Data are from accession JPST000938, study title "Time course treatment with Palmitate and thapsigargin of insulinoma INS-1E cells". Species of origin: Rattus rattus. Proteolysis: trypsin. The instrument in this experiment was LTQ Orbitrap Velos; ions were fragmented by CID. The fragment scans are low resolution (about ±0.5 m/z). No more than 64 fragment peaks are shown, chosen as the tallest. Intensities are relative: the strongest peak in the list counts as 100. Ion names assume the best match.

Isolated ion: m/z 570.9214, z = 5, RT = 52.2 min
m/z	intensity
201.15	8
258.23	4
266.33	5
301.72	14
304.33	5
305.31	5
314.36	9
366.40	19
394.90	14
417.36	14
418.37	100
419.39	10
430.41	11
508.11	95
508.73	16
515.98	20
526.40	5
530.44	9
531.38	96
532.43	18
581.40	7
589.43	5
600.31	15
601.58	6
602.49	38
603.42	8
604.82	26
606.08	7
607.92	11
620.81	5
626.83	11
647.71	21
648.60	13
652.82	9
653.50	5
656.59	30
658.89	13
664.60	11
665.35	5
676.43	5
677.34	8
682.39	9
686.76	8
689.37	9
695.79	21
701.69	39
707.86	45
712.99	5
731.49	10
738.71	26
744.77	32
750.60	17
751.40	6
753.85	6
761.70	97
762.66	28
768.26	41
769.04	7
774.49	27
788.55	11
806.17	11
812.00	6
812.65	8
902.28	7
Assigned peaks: 304.33 (y2 +ER) | 417.36 (y3 +L) | 677.34 (y5 +IF) | 712.99 (y9^2) | 761.70 (y10^2 +P) | 508.11 (y10^3) | 607.92 (y13^3 +PTT) | 707.86 (y17^3) | 750.60 (y18^3 +E) | 418.37 (b1 +[+304.2054]-I) | 531.38 (b2 +I) | 602.49 (b3 +A) | 731.49 (b4 +E) | 788.55 (b5 +G) | 606.08 (b10-H2O^2) | 656.59 (b11-H2O^2) | 419.39 (b1 isotope) | 532.43 (b2 isotope) | 603.42 (b3 isotope)
Top hit: [+304.2054]-IIAEGANGPTTPEADK[+304.2054]IFLER
Estimated confidence: 99%
Other candidates: none
Modified residues: an iTRAQ 8-plex tag on the N-terminus and an iTRAQ 8-plex tag on K16; Precursor mass error: -1.5 ppm; Bonds covered: 11 of 20; Protein: Glutamate dehydrogenase 1, mitochondrial (Glud1, P10860); Protein positions: 400-420; Observed mass: 2849.571 Da; Residues the ladder does not order: A6-G8, P9-T11, E13-K16, I17-F18, E20-R21